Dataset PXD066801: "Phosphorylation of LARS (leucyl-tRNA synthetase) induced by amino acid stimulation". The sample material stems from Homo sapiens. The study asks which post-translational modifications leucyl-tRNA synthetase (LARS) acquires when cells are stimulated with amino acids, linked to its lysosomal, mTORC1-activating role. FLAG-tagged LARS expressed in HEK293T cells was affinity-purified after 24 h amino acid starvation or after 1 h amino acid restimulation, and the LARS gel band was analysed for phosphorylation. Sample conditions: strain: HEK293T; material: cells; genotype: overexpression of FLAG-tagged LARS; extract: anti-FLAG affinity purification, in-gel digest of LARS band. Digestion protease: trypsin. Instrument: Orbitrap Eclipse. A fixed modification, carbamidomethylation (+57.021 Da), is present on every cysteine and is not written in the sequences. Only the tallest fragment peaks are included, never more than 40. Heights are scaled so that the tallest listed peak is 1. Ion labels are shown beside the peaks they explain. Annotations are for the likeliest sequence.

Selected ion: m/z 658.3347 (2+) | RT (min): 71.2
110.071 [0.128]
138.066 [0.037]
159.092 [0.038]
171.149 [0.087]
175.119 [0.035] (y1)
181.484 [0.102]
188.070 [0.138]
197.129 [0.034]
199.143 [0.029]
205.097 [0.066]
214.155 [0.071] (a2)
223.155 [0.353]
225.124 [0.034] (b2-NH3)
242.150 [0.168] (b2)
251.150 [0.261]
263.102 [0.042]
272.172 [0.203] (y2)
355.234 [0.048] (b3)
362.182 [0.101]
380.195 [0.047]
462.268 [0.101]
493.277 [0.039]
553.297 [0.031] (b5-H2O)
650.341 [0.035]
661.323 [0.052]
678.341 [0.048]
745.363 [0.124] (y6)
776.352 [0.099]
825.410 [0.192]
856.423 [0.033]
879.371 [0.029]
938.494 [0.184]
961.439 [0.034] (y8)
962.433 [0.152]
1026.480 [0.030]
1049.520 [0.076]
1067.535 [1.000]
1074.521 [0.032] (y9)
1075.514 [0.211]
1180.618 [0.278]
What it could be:
- QILTDPNFDPR [confident, 99%]
Modifications: none
Elemental formula: C58H90N16O19
Matched intensity: 16%
Bonds covered: 5 of 10
From protein: Importin-8 (IPO8, O15397)
Protein positions: 418-428
Taxon: Homo sapiens
Order taken from the database: Q1-I2, T4-D5, P6-D9